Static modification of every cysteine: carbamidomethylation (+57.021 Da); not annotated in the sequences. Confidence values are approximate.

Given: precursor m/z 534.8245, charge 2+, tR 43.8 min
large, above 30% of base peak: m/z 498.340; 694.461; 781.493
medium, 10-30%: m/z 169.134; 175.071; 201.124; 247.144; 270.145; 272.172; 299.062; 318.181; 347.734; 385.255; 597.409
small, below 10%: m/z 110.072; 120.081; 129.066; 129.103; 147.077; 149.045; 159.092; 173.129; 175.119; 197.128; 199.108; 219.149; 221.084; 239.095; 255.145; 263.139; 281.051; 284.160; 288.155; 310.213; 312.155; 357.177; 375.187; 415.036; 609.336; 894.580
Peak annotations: 175.119 is y1+ +R, 272.172 is y2+ +P, 385.255 is y3+ +L, 498.340 is y4+ +L, 597.409 is y5+ +V, 694.461 is y6+ +P, 347.734 is y6++, 781.493 is y7+ +S, 894.580 is y8+ +L, 175.071 is b2+ +SS, 288.155 is b3+ +L, 375.187 is b4+ +S, 255.145 is y2-NH3+, 270.145 is b3-H2O+, 357.177 is b4-H2O+, 147.077 is a2+, 169.134 is int PV-CO, 173.129 is int SL-CO, 197.128 is int PV, 201.124 is int SL, 284.160 is int SPV, 310.213 is int PVL
Interpretation: SSLSPVLLPR (very strong, 99%)
PTMs: none
Elemental formula: C48H85N13O14
Bond coverage: 8 of 9
From protein: Cerberus (CER1, O95813)
Protein positions: 28-37
Species: Homo sapiens
Measured neutral mass: 1067.634 Da

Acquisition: The sample was prepared from Homo sapiens. Fragmentation mode: HCD.